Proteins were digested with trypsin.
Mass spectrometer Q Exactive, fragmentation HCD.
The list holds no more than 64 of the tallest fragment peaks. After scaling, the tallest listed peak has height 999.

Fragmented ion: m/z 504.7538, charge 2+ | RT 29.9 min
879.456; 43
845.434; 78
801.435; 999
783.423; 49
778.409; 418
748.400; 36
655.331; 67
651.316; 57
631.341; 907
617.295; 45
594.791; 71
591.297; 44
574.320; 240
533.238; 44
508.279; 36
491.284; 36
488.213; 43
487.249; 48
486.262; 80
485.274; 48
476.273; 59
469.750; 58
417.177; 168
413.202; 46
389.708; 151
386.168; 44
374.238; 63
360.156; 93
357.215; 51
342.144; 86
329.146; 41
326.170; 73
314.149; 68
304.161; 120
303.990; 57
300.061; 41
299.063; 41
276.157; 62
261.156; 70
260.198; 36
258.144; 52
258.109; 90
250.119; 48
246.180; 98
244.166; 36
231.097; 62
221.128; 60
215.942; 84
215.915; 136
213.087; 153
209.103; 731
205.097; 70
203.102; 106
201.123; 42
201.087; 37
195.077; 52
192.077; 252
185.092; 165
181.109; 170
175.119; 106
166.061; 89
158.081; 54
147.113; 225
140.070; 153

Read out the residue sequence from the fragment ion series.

Precursor m/z 504.7538 at 2+ works out to 1007.493 Da neutral mass.

y ions, from the C-terminus, starting at water plus a proton (19.018):
y1 147.113: +128.095 = K
y2 246.180: +99.067 = V
y3 374.238: +128.058 = Q
y5 574.320: +200.082 = a gap that may be A + E (this step gives no order)
y6 631.341: +57.021 = G
y7 778.409: +147.068 = F
y8 879.456: +101.047 = T
Last y -> MH+ (whole peptide): 129.04 = E

That gives ETFG<gap 200.082>QVK; these steps do not settle the rest.

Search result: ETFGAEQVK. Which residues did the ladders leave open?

The gap of 200.082 is AE, calculated 200.080.
Calculated mass 1007.492 Da; observed 1007.493 Da.

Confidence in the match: very strong, 99%
Fragment ions: 147.113 = y_1; 203.102 = a_2; 213.087 = b_2-H2O; 231.097 = b_2; 246.180 = y_2; 258.109 = int. GAE; 329.146 = int. AEQ; 357.215 = y_3-NH3; 360.156 = b_3-H2O; 374.238 = y_3; 386.168 = int. GAEQ; 389.708 = y_7++; 417.177 = b_4-H2O; 485.274 = y_4-H2O; 488.213 = b_5-H2O; 574.320 = y_5; 631.341 = y_6; 778.409 = y_7; 879.456 = y_8